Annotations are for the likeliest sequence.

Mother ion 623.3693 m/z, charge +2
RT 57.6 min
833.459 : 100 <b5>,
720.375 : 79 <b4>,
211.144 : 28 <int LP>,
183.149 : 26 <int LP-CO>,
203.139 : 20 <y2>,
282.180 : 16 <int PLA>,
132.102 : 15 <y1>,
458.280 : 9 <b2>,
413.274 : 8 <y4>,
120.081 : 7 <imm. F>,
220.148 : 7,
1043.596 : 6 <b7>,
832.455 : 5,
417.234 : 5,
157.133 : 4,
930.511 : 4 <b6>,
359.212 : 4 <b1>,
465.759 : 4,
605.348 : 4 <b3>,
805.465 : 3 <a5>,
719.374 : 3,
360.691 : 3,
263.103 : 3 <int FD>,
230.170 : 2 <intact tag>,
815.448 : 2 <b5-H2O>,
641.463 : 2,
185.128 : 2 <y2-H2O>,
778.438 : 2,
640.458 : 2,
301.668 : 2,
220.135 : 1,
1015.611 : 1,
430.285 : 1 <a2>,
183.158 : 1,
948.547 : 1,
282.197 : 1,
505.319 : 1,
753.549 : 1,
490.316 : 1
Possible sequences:
1. [TMT6plex]-EVFDLPLAL (confidence 99%)
Modified residues: a TMT 6/10/11-plex tag on the N-terminus
Chemical formula: C57[13C]4H97N10[15N]O16
Calculated mass: 1244.7219 Da
Mass error: +1.7 ppm
Share of listed intensity explained: 88%
Cleavages seen: 8 of 8
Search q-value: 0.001
Species: Oceanidesulfovibrio marinus
Peptide ends: one end was not made by the enzyme
Order not fixed by the main ion series: none

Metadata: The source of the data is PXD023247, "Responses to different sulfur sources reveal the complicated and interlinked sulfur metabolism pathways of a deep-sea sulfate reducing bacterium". Sample from Oceanidesulfovibrio marinus. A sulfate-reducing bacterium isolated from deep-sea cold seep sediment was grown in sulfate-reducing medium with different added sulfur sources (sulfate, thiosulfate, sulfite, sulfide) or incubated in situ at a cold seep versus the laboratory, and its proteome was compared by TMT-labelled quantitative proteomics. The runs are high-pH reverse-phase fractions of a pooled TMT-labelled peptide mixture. The sample: run type: fraction series; strain: CS1; material: cells. The peptides come from proteins digested with trypsin. Note that the data were acquired on Q Exactive Plus with HCD fragmentation.